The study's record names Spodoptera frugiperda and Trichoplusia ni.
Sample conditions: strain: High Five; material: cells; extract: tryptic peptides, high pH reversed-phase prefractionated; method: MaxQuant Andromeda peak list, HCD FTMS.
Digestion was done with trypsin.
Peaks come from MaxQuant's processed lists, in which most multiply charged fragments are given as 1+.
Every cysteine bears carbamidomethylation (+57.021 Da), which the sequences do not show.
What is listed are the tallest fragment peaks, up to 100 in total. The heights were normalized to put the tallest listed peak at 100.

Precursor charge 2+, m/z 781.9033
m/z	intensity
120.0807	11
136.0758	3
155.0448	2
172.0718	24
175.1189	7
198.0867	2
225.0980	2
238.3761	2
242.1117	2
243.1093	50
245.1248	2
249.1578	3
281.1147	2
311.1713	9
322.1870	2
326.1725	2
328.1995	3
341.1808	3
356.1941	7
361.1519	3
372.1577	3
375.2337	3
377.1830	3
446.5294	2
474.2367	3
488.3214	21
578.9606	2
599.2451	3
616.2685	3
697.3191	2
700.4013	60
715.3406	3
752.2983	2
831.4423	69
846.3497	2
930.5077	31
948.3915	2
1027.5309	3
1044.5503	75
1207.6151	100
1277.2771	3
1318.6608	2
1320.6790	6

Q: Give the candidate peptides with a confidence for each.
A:
1) GNALYNVMPDIISR - near certain, 99%

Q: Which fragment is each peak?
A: 1207.6151 = y10, 1044.5503 = y9, 831.4423 = y7, 700.4013 = y6, 243.1093 = b3, 930.5077 = y8, 172.0718 = b2, 488.3214 = y4, 175.1189 = y1, 356.1941 = b4, 328.1995 = a4, 377.1830 = YNV internal, 375.2337 = y3, 616.2685 = b6-NH3, 715.3406 = b7-NH3, 1027.5309 = y9-NH3, 136.0758 = Imm-Y, 326.1725 = PDI internal, 245.1248 = y2-NH3, 225.0980 = b3-H2O, 155.0448 = b2-NH3